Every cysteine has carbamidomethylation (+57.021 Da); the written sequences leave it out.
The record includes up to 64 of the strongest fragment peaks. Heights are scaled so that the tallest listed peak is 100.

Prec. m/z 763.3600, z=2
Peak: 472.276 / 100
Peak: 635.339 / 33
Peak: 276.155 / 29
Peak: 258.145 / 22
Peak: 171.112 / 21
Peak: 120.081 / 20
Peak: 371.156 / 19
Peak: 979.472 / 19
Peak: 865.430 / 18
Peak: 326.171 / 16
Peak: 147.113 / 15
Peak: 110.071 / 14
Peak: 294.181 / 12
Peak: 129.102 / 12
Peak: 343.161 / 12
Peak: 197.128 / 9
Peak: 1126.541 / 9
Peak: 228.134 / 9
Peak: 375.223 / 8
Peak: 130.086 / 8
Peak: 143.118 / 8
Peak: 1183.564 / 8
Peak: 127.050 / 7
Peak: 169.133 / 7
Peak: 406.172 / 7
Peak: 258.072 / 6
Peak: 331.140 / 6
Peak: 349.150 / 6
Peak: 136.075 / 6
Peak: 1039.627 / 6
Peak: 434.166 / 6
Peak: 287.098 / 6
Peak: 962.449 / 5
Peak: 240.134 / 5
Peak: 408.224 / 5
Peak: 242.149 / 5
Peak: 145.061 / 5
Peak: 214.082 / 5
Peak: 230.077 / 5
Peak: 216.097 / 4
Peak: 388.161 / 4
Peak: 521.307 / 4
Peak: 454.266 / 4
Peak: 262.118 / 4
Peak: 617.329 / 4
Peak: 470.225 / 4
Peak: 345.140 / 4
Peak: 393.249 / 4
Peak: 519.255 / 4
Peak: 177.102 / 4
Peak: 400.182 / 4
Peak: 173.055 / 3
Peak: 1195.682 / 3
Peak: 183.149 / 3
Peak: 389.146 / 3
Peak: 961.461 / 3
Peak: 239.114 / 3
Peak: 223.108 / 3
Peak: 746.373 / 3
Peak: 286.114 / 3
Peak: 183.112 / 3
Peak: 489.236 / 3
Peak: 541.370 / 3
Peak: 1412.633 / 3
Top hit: LGGN(deam)GFNTEYPVEK (0.99)
Molecular formula: C68H100N16O24
Monoisotopic mass: 1524.7096 Da
Precursor mass error: -2.7 ppm
Matched intensity: 75%
Protein's organism: Homo sapiens
Measured neutral mass: 1524.705 Da
Order not shown by the fragments: T8-E9
Identified fragments: 120.081 imm(F) | 129.102 y1-H2O | 130.086 y1-NH3 | 136.075 imm(Y) | 143.118 a2 | 145.061 GN(deam)-CO internal | 147.113 y1 | 169.133 PV-CO internal | 171.112 b2 | 173.055 GN(deam) internal | 197.128 PV internal | 216.097 NT internal | 228.134 b3 | 230.077 GGN(deam) internal | 258.145 y2-H2O | 262.118 FN internal | 276.155 y2 | 287.098 GGN(deam)G internal | 326.171 PVE internal | 343.161 b4 | 345.140 NTE internal | 375.223 y3 | 400.182 b5 | 434.166 N(deam)GFN internal | 454.266 y4-H2O | 472.276 y4 | 489.236 EYPV internal | 617.329 y5-H2O | 635.339 y5 | 746.373 y6-H2O | 865.430 y7 | 961.461 y8-H2O | 962.449 y8-NH3 | 979.472 y8 | 1126.541 y9 | 1183.564 y10 | 1412.633 y13

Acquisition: In terms of species, the sample is from Homo sapiens. Sample details: clinical group: histologically normal; time: adult; material: liver; extract: basic reversed-phase peptide fractionation; method: basic reversed-phase fractionation, LTQ Orbitrap Velos; fraction: 21. Spectra were acquired by HCD fragmentation.